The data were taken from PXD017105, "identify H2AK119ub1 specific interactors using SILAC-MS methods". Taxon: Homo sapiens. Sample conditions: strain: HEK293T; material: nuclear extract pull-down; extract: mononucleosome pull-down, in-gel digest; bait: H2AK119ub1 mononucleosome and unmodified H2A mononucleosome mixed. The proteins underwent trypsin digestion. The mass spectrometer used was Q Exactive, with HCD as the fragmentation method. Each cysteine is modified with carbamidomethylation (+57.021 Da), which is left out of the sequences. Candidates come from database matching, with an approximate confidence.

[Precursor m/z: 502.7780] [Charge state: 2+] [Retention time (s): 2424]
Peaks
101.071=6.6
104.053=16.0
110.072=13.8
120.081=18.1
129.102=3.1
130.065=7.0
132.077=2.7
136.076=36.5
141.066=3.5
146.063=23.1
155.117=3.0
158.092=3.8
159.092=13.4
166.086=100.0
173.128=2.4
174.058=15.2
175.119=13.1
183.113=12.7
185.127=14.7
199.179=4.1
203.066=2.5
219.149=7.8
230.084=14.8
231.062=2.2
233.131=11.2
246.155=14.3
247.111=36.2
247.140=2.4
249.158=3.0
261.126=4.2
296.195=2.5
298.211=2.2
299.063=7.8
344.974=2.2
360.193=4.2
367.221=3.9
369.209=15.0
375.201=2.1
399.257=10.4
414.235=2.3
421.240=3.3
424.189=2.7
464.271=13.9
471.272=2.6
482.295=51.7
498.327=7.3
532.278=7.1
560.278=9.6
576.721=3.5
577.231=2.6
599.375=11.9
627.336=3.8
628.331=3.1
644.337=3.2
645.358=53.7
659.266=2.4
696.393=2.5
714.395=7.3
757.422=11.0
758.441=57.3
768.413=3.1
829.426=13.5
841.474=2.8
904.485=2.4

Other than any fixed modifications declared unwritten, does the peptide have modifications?
Yes, as follows: oxidation on M2 and a heavy SILAC label on R7.

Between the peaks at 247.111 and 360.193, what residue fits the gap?
They sit 113.082 apart, and that matches leucine or isoleucine (L/I) (residue mass 113.084).

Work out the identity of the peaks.
298.21 (y2 +R[Label:13C(6)15N(4)]I); 482.30 (y4 +PS); 645.36 (y5 +Y); 758.44 (y6 +L); 247.11 (b2 +VM[Oxidation]); 360.19 (b3 +L); 628.33 (y5-17); 841.47 (y7-64); 183.11 (b2-64); 296.20 (b3-64); 424.19 (int(M[Oxidation]LY)); 104.05 (immonium M); 136.08 (immonium Y)

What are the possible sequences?
VM[Oxidation]LYPSR[Label:13C(6)15N(4)]I
Certainty: 0.98

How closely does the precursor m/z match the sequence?
Calculated m/z 502.7773 implies an error of +1.4 ppm.

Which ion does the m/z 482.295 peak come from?
The m/z 482.295 peak is y4, meaning the last 4 residues (PSRI), charge 1+.

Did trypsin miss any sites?
None present.